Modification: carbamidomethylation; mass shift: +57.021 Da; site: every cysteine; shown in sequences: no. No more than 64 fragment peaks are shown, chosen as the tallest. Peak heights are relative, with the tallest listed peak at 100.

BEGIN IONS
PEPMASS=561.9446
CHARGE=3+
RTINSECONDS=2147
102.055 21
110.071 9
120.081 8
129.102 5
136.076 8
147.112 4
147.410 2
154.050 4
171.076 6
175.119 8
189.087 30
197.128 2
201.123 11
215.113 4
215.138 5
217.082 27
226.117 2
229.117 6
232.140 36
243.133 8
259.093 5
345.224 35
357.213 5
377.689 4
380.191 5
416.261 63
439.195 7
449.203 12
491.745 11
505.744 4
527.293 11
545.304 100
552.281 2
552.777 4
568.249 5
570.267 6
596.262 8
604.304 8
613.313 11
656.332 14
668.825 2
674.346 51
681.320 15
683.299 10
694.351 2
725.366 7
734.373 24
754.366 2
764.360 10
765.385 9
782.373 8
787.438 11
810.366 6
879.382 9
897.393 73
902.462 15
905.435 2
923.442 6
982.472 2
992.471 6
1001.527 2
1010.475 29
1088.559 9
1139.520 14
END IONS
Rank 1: SELEHSVDLEEALGR (firm, 99%)
Formula: C70H114N20O28
Calculated monoisotopic mass: 1682.8111 Da
Cleavages seen: 12 of 14
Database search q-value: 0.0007
Neutral mass: 1682.812 Da
Labelled peaks: 102.055: imm E, 110.071: imm H, 175.119: y1, 189.087: a2, 201.123: DL-CO internal, 215.113: y2-NH3, 215.138: EL-CO internal, 217.082: b2, 229.117: DL internal, 232.140: y2, 243.133: EL internal, 259.093: EE internal, 345.224: y3, 380.191: LEH internal, 416.261: y4, 439.195: HSVD internal, 449.203: b8^2, 505.744: b9^2, 527.293: y5-H2O, 545.304: y5, 570.267: b10^2, 596.262: b5, 604.304: y11-H2O^2, 613.313: y11^2, 656.332: y6-H2O, 668.825: y12-H2O^2, 674.346: y6, 683.299: b6, 725.366: y13-H2O^2, 734.373: y13^2, 754.366: a7, 764.360: b7-H2O, 782.373: b7, 787.438: y7, 879.382: b8-H2O, 897.393: b8, 902.462: y8, 982.472: a9, 992.471: b9-H2O, 1001.527: y9, 1010.475: b9, 1088.559: y10, 1139.520: b10

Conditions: Conditions of this sample: run type: standard; material: synthetic tryptic peptide pool. The instrument was Orbitrap Fusion ETD, and the fragmentation method was HCD. Material: synthetic peptides.